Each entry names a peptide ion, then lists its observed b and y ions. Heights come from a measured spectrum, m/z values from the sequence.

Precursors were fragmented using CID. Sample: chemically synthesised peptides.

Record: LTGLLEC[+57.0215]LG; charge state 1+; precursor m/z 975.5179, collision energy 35
349.154	2	y3
385.245	4	b4
478.197	5	y4
498.329	4	b5
591.281	6	y5
627.371	11	b6
704.365	3	y6
761.386	10	y7
787.402	39	b7
862.434	3	y8
900.486	100	b8

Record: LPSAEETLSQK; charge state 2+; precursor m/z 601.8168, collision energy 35
211.144	4	b2
298.176	2	b3
362.203	8	y3
369.213	2	b4
475.287	3	y4
496.748	1	y9 2+
498.256	3	b5
545.275	100	y10 2+
576.335	7	y5
627.298	2	b6
705.378	11	y6
728.346	2	b7
834.420	12	y7
841.430	3	b8
905.457	10	y8
992.490	27	y9
1056.521	2	b10
1089.542	4	y10

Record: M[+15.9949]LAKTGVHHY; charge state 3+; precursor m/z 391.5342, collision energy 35
182.081	16	y1
261.127	11	b2
319.140	11	y2
357.172	11	y6 2+
359.202	5	b7 2+
421.219	5	y7 2+
456.199	100	y3
496.261	26	b9 2+
513.280	32	y9 2+

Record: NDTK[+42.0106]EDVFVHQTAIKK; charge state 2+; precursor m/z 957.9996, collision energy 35
275.208	3	y2
331.125	4	b3
388.292	5	y3
459.329	5	y4
496.222	1	b8 2+
501.230	8	b4
545.756	3	b9 2+
560.377	9	y5
585.853	2	y10 2+
614.286	6	b10 2+
630.273	6	b5
643.367	3	y11 2+
678.315	1	b11 2+
688.435	18	y6
707.888	3	y12 2+
745.300	27	b6
764.357	4	b13 2+
792.941	8	y13 2+
820.899	7	b14 2+
825.494	51	y7
843.465	100	y14 2+
844.368	22	b7
884.947	12	b15 2+
924.562	40	y8
991.437	11	b8
1071.631	44	y9
1090.505	12	b9
1170.699	36	y10
1227.564	18	b10
1285.726	26	y11
1355.623	11	b11
1414.769	15	y12
1456.670	6	b12
1527.707	7	b13
1584.874	2	y13
1640.792	12	b14
1768.886	5	b15
1800.949	1	y15

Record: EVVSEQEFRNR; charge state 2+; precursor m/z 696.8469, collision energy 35
229.118	12	b2
289.162	12	y2
328.187	5	b3
425.220	60	y6 2+
445.263	2	y3
489.741	5	y7 2+
533.257	17	y8 2+
544.261	5	b5
552.770	2	b9 2+
582.791	29	y9 2+
592.331	40	y4
609.791	5	b10 2+
632.326	100	y10 2+
672.320	10	b6
721.374	5	y5
801.362	5	b7
849.433	7	y6
1065.507	7	y8
1104.532	19	b9
1218.575	21	b10

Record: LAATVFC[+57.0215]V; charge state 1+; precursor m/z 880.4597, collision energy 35
278.117	20	y2
357.213	7	b4
425.185	100	y3
456.282	71	b5
524.254	27	y4
603.350	98	b6
625.301	44	y5
696.339	54	y6
763.381	78	b7
767.376	2	y7

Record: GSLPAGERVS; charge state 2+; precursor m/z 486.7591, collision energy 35
258.145	4	b3
355.198	1	b4
358.190	100	y7 2+
361.219	3	y3
414.732	19	y8 2+
426.235	5	b5
434.238	1	b9 2+
458.248	3	y9 2+
547.283	7	y5
612.299	2	b7
618.321	3	y6
715.373	47	y7

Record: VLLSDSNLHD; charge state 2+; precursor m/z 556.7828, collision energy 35
213.160	43	b2
271.104	3	y2
326.244	19	b3
384.188	3	y3
413.276	9	b4
450.707	39	y8 2+
490.264	5	b9 2+
498.231	10	y4
507.249	6	y9 2+
528.303	10	b5
585.263	9	y5
615.335	2	b6
700.290	22	y6
729.378	2	b7
787.322	60	y7
842.462	2	b8
900.406	100	y8
1013.490	3	y9

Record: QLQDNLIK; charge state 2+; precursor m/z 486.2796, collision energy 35
147.113	22	y1
242.150	3	b2
244.166	2	y4 2+
260.197	31	y2
373.281	8	y3
422.250	2	y7 2+
599.278	10	b5
712.362	42	b6
730.409	4	y6
825.446	100	b7
843.493	3	y7

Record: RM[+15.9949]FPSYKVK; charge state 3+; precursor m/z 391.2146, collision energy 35
147.113	11	y1
226.110	7	b3 2+
246.181	9	y2
269.173	11	y4 2+
274.636	7	b4 2+
304.144	44	b2
318.152	20	b5 2+
361.216	31	y6 2+
374.276	20	y3
434.750	4	y7 2+
451.212	100	b3
463.731	4	b7 2+
513.266	44	b8 2+
537.340	51	y4
548.265	2	b4
624.372	40	y5
635.297	13	b5
721.424	11	y6
798.360	7	b6